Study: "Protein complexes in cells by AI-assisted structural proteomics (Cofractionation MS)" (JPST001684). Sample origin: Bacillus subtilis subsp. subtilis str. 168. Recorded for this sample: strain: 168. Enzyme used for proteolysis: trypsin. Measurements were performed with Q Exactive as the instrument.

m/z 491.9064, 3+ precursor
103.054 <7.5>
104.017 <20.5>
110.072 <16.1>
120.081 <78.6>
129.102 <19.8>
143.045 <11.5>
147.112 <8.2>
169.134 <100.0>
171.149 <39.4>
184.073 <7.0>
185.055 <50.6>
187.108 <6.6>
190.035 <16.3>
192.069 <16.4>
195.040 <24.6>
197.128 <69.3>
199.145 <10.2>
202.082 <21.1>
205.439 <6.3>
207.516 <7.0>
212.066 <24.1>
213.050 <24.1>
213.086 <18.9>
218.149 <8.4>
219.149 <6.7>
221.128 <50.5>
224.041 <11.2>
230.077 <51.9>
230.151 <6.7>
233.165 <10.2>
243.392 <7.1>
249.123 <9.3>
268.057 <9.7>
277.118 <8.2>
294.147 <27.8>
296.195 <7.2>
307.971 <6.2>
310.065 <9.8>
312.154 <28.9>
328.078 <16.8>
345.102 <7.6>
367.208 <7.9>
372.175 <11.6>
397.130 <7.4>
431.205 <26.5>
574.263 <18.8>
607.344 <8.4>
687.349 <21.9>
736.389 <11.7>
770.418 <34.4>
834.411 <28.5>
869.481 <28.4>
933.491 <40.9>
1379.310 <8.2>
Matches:
* DNDPVVFLE(me)HM(ox)K [90%]
Mods: methylation on E9 and oxidation on M11; Molecular formula: C65H100N16O21S; Monoisotopic mass: 1472.6970 Da; Mass error: +0.3 ppm; Bond coverage: 9 of 11; Protein match: Pyruvate dehydrogenase E1 component subunit beta (pdhB, P21882); Species: Bacillus subtilis; Residues whose order the peaks leave open: D1-N2, P4-V5
Assigned peaks:
y1	147.112
y2	294.147
y3	431.205
y4	574.263
y5	687.349
y6	834.411
y7	933.491
b2	230.077
b3	345.102
y1-H2O	129.102
y2-CH4SO	230.151
y2-NH3	277.118
y3-CH4SO	367.208
y6-CH4SO	770.418
y7-CH4SO	869.481
b2-H2O	212.066
b2-NH3	213.050
b3-NH3	328.078
a2	202.082
PVV internal	296.195
DPV internal	312.154
H immonium	110.072
F immonium	120.081